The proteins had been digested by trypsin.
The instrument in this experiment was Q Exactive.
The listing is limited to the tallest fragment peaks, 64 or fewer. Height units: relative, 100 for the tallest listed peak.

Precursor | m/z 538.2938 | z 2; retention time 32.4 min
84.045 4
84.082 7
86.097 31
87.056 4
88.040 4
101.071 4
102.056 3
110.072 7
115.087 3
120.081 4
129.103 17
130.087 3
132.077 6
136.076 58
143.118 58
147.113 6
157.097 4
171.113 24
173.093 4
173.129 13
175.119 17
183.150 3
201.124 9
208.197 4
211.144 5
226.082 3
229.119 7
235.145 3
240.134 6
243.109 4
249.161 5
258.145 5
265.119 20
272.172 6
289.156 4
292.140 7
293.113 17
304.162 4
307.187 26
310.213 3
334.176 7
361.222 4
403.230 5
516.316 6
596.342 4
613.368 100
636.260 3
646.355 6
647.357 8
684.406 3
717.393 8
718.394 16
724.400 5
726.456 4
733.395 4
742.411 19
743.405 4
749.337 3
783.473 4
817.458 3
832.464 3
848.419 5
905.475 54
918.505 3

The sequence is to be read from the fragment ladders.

The precursor appears at m/z 538.2938 with charge 2+; its neutral mass is 1074.573 Da.

With water plus a proton (19.018) as the starting point, the y ladder from the C-terminus reads:
y1 175.119: +156.101 = R
y2 304.162: +129.043 = E
y3 403.230: +99.068 = V
y4 516.316: +113.086 = L/I
y5 613.368: +97.052 = P
y6 742.411: +129.043 = E
y7 905.475: +163.064 = Y
From the last y ion to the intact peptide (MH+): 170.11 = maybe A + V, or G + L/I; order not shown

b series | from N-terminus | start H+ (1.007):
b2 171.113: +170.106 = maybe A + V, or G + L/I; order not shown
b3 334.176: +163.063 = Y

What the steps support is [170.106 Da]YEPLVER; they leave the rest open. Read L as L or I.

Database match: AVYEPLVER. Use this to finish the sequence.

AV accounts for the 170.106 gap (calc. 170.106).
Whole peptide: calculated 1074.571 Da, measured 1074.573.

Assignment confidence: 0.99
Ion assignments:
m/z 613.37: y5
m/z 143.12: a2
m/z 136.08: immonium Y
m/z 905.48: y7
m/z 86.10: immonium L/I
m/z 307.19: y5^2+
m/z 171.11: b2
m/z 265.12: internal-YE-CO
m/z 742.41: y6
m/z 175.12: y1
m/z 293.11: internal-YE
m/z 201.12: internal-VE-CO
m/z 334.18: b3
m/z 229.12: internal-VE
m/z 516.32: y4
m/z 403.23: y3
m/z 724.40: y6-H2O
m/z 211.14: internal-PL
m/z 596.34: y5-NH3
m/z 84.05: immonium E-H2O
m/z 304.16: y2
m/z 183.15: internal-PL-CO
m/z 102.06: immonium E
m/z 310.21: internal-PLV